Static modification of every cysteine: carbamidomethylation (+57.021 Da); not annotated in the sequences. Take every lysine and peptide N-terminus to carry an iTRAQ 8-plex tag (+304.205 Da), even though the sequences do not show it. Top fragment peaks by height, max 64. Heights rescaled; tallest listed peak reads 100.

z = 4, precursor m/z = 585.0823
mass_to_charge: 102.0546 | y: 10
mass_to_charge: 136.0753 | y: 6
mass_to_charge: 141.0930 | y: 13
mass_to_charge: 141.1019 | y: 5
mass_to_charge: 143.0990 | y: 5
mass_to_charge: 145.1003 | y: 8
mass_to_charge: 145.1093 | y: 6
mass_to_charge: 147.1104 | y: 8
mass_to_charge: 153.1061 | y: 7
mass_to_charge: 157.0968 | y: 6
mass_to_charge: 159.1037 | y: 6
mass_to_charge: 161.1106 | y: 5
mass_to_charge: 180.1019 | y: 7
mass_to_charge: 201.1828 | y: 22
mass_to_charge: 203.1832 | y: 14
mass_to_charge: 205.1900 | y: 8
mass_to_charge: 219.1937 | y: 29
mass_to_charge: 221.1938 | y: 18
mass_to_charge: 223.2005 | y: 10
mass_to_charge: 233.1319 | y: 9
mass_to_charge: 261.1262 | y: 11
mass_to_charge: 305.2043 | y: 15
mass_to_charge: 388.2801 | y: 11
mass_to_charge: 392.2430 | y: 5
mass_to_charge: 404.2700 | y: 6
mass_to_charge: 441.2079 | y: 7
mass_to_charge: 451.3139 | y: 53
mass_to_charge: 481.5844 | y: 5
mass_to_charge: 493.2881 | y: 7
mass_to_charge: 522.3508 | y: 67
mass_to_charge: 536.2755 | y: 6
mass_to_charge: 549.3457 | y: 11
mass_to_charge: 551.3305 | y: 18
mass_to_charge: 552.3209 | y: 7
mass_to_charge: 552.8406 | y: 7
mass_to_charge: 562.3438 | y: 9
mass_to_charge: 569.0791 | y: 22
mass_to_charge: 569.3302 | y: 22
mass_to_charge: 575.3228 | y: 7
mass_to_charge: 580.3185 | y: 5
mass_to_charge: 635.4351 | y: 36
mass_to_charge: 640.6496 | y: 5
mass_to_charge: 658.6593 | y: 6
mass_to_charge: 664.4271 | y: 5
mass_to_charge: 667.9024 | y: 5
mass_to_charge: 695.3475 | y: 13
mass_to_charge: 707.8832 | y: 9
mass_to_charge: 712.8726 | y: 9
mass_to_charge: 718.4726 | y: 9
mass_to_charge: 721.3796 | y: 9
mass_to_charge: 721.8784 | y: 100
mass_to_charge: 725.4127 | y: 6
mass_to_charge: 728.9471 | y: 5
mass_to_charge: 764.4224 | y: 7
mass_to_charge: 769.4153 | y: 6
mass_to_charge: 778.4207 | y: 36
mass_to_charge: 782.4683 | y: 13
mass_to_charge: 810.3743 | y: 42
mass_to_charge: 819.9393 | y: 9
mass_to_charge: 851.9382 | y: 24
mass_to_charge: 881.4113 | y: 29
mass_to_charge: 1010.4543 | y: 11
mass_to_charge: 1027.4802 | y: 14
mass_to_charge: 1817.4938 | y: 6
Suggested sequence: STSDDAEKLM(ox)IAK (high, 99%)
PTMs: oxidation on M10; Formula: C79[13C]21H173N24[15N]3O33S; Error: -1.0 ppm; Bond coverage: 12 of 12; Order not fixed by the main ion series: none
Annotated peaks:
E immonium 102.0546
LM(ox)-CO internal 233.1319
LM(ox) internal 261.1262
b(1)+ 392.2430
y(1)+ 451.3139
b(2)+ 493.2881
y(2)+ 522.3508
a(3)+ 552.3209
EK internal 562.3438
parent-CH4SO++++ 569.0791
parent-CH4SO++++ M+1 569.3302
b(3)+ 580.3185
y(3)+ 635.4351
y(6)++ 664.4271
b(4)+ 695.3475
b(8)-H2O++ 712.8726
y(4)-CH4SO+ 718.4726
b(8)++ 721.8784
y(7)++ 728.9471
b(9)-H2O++ 769.4153
b(9)++ 778.4207
y(4)+ 782.4683
b(5)+ 810.3743
b(10)++ 851.9382
b(6)+ 881.4113
b(7)+ 1010.4543

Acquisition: Sample from Phaeodactylum tricornutum. Sample details: material: cells; fraction: fraction 1. Recorded on LTQ Orbitrap Velos.